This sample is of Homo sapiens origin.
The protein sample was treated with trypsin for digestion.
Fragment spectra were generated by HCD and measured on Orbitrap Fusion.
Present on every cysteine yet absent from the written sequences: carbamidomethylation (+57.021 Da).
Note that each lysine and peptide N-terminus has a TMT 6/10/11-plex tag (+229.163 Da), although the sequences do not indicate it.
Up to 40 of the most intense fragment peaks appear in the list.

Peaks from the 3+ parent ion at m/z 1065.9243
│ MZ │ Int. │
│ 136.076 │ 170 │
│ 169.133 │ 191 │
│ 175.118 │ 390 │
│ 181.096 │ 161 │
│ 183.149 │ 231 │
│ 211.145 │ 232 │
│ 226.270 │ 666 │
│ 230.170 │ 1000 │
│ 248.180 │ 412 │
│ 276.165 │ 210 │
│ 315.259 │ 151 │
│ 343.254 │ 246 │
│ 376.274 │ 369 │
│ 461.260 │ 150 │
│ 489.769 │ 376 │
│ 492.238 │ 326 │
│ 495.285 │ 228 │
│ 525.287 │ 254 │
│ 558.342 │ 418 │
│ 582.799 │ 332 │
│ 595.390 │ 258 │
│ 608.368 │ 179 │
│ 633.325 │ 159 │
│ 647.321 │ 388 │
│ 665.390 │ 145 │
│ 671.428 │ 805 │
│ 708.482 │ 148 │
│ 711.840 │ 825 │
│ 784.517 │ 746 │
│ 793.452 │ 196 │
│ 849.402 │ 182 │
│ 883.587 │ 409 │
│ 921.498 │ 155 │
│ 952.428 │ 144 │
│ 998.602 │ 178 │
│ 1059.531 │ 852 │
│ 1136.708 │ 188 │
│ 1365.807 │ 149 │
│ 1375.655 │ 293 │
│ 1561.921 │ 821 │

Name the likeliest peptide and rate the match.
QHLGQQGADEEVIPVTQETVVLPLPIR
Match probability: 0.98
Next best: n/a

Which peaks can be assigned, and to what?
175.118	y1
595.390	y5
708.482	y6
1136.708	y10
1365.807	y12
1561.921	y14
495.285	b2
608.368	b3
665.390	b4
793.452	b5
921.498	b6
461.260	b6^2
489.769	b7^2
525.287	b8^2
582.799	b9^2
647.321	b10^2
711.840	b11^2
230.170	cleaved tag

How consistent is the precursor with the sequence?
Calculated m/z: 1065.9240; error: +0.3 ppm.

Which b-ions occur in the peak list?
b2, b3, b4, b5, b6, b7, b8, b9, b10 and b11.

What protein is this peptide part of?
UPF0606 protein KIAA1549L (KIAA1549L, Q6ZVL6), residues 1235 to 1261.

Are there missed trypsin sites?
No site was missed.